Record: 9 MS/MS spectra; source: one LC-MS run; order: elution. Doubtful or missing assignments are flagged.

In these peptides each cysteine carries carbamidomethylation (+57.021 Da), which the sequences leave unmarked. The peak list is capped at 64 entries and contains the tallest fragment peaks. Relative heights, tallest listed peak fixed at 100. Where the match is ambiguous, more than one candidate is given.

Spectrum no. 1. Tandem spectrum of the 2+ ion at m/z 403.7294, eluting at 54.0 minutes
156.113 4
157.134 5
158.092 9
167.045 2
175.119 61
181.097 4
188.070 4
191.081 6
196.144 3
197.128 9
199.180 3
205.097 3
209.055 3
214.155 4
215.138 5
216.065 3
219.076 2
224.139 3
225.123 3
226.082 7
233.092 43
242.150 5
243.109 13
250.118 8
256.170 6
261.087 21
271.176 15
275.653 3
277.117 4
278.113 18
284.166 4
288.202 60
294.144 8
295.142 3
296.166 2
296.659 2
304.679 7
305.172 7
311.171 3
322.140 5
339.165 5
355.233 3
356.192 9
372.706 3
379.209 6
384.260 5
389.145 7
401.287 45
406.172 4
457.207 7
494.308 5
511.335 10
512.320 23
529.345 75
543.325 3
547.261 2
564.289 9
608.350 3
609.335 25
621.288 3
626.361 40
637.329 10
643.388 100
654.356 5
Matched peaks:
175.12,y1 +R
288.20,y2 +L
242.15,b2 +QL
356.19,b4 +GG
158.09,y1-17
224.14,b2-18
225.12,b2-17
339.17,b4-17
214.16,a2
271.18,a3
278.11,GGY internal
Peptide candidates: {"QLGGYLR": "outside chance, 20%", "ANGIYLR": "outside chance, 10%"}

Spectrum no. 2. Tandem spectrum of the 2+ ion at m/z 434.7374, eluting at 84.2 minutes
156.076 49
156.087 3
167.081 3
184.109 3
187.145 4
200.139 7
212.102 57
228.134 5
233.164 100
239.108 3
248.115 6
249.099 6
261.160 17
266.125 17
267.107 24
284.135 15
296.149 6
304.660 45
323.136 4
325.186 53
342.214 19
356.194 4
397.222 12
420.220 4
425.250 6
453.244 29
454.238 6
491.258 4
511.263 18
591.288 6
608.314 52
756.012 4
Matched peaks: none made
Peptide candidates: unassigned

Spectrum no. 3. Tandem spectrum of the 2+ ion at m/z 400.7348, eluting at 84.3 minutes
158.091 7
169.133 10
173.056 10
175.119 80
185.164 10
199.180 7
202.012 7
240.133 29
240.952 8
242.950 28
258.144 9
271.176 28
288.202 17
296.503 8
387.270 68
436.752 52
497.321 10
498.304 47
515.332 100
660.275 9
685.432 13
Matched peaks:
175.12,y1 +R
288.20,y2 +L
387.27,y3 +V
515.33,y4 +Q
158.09,y1-17
271.18,y2-17
497.32,y4-18
498.30,y4-17
258.14,a3
Peptide candidates: {"GEVQVLR": "favoured, 80%"}

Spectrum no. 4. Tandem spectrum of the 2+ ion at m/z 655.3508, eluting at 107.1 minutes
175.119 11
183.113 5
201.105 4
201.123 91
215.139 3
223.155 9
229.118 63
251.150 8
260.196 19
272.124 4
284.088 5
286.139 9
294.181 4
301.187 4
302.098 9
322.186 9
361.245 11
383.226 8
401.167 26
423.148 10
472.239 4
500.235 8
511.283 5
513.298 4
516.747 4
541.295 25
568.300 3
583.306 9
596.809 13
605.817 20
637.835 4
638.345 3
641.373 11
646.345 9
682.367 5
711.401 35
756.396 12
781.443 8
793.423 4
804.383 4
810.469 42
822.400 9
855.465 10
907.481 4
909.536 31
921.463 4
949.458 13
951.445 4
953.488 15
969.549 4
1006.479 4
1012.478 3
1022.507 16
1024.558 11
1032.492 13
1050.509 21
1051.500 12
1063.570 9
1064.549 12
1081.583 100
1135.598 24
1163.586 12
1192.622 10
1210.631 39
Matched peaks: none made
Peptide candidates: no peptide assigned

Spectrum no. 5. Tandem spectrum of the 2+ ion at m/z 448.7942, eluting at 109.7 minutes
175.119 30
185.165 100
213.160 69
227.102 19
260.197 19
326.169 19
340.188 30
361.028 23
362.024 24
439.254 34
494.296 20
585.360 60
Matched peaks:
585.36,y5
213.16,b2 +VL
185.17,a2
227.10,PE internal
326.17,VPE internal
340.19,PEL internal
439.25,LVPE internal
Peptide candidates: {"VLVPELVK": "favoured, 65%"}

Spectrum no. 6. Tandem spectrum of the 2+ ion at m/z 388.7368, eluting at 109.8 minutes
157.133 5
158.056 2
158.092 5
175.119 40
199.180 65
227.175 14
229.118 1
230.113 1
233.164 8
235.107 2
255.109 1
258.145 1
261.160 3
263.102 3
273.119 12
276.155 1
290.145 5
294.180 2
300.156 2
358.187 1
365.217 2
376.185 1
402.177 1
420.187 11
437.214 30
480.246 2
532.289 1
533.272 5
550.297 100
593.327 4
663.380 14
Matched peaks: none made
Peptide candidates: no confident match

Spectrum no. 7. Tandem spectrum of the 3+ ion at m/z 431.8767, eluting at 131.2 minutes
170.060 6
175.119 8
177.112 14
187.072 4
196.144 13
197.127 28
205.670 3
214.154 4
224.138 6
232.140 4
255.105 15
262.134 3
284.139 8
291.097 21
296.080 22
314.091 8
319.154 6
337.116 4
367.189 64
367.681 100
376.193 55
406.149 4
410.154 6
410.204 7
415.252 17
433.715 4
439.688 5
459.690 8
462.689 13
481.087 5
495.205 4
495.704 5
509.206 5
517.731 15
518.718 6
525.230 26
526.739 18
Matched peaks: none made
Peptide candidates: unassigned

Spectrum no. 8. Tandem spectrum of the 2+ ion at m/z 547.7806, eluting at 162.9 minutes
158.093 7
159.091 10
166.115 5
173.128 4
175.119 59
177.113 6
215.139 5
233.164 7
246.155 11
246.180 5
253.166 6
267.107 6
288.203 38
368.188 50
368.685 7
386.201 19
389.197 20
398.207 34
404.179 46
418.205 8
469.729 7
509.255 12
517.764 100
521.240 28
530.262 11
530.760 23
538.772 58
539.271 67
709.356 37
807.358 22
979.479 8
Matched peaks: none made
Peptide candidates: unknown

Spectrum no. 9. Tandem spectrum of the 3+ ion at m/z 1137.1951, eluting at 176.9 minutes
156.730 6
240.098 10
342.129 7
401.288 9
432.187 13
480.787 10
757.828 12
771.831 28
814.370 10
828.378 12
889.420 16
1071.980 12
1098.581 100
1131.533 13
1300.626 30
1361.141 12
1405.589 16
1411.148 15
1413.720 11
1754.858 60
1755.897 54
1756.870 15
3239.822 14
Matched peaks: none made
Peptide candidates: unknown

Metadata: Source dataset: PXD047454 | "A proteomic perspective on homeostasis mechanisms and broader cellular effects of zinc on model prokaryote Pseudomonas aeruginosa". This sample is of Pseudomonas aeruginosa PAO1 origin. Conditions of this sample: material: cells; medium: M9 minimal medium; time: 16 h (mid-log phase). Digestion enzyme: trypsin. The data come from Q Exactive.